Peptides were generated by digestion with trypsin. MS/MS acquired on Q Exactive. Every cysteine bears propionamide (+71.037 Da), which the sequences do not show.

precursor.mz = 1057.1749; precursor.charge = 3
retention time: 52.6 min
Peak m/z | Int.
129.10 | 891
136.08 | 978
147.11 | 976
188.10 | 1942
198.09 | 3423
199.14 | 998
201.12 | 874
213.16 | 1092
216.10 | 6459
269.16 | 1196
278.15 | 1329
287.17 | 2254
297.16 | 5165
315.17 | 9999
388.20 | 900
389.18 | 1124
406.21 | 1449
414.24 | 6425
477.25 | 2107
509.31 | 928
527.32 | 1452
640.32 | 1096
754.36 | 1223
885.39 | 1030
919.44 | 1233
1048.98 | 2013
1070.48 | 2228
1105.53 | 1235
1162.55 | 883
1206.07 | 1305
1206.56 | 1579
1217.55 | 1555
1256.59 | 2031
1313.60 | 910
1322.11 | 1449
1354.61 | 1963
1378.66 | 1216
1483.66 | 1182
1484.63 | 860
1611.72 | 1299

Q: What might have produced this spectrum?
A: NTVVIMTSNLGSDLIQEHFGQMNYAQMK [firm]

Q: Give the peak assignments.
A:
mz,ion
147.11,y_1
278.15,y_2
406.21,y_3
477.25,y_4
640.32,y_5
754.36,y_6
885.39,y_7
1070.48,y_9
1217.55,y_10
1354.61,y_11
1483.66,y_12
1611.72,y_13
919.44,y_15^2+
1048.98,y_18^2+
1105.53,y_19^2+
1162.55,y_20^2+
1206.07,y_21^2+
1256.59,y_22^2+
1322.11,y_23^2+
1378.66,y_24^2+
216.10,b_2
315.17,b_3
414.24,b_4
527.32,b_5
129.10,y_1-H2O
388.20,y_3-H2O
389.18,y_3-NH3
1313.60,y_23-NH3^2+
198.09,b_2-H2O
297.16,b_3-H2O
509.31,b_5-H2O
188.10,a_2
287.17,a_3
199.14,int VV
201.12,int TV
213.16,int VI
136.08,Imm-Y

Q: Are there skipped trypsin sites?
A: No missed cleavages.

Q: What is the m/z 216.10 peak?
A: That peak, m/z 216.10, is b_2: the first 2 residues (NT), charge 1+.